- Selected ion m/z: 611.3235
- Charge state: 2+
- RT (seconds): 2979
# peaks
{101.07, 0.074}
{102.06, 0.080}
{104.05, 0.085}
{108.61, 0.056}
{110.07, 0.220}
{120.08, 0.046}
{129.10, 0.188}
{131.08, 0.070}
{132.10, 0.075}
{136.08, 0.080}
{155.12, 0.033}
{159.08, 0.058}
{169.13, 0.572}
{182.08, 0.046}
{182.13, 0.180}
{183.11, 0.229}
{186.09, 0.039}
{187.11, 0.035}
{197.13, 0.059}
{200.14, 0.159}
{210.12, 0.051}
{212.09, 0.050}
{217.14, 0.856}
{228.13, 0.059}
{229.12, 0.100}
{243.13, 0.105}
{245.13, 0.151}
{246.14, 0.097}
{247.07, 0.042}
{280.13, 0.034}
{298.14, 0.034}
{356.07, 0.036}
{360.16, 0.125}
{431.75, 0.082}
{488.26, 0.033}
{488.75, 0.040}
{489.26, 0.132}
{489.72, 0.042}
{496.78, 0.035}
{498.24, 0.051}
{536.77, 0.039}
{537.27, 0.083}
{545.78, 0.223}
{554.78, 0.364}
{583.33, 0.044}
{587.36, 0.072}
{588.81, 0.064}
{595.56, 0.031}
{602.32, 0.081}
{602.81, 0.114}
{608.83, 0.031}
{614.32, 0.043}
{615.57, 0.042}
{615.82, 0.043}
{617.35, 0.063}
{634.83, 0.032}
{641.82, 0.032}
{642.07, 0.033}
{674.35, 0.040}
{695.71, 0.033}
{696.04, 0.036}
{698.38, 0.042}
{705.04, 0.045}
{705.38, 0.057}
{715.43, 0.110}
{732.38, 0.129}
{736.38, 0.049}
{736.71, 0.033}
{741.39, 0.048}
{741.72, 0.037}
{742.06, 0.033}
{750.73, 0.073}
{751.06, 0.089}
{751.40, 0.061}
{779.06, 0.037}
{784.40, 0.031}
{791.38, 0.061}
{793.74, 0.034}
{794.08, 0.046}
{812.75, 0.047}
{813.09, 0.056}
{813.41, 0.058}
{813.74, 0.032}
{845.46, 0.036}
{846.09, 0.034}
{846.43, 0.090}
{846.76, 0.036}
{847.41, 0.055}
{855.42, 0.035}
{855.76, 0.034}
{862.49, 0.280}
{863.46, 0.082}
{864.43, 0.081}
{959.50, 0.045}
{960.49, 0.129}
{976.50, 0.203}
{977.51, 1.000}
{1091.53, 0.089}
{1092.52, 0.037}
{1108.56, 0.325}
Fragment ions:
ion	m/z
y1	132.10
y2	246.14
y5	587.36
y6	715.43
y7	862.49
y7++	431.75
y8	977.51
y8++	489.26
y9	1108.56
y9++	554.78
b2	245.13
b3	360.16
b6	791.38
b8	976.50
b8++	488.75
b9++	545.78
y2-H2O	228.13
y2-NH3	229.12
y7-NH3	845.46
y8-H2O	959.50
y8-NH3	960.49
y9-NH3	1091.53
b9-H2O++	536.77
b9-NH3++	537.27
a2	217.14
parent-H2O++	602.32
parent-NH3++	602.81
int. MD	247.07
immonium Q	101.07
immonium M	104.05
immonium F	120.08
Rank 1: IMDFQRGKNL (99%)
PTMs: none; Error: -0.9 ppm; Matched intensity: 53%; Bond coverage: 8 of 9; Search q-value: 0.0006; Protein: Matrin-3 (MATR3, P43243); Species: Homo sapiens; Peptide ends: one end was not made by the enzyme; Order not shown by the fragments: G7-K8

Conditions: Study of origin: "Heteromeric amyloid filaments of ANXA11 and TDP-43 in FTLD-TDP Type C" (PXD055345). The specimen is from Homo sapiens. Sample details: material: prefrontal cortex, sarkosyl-insoluble filament extract; clinical group: FTLD-TDP type C; extract: sarkosyl-insoluble, chymotrypsin digest; fraction: 4. Proteins were proteolysed with chymotrypsin. The fragmentation method was HCD, and the measurements were made on Q Exactive Plus.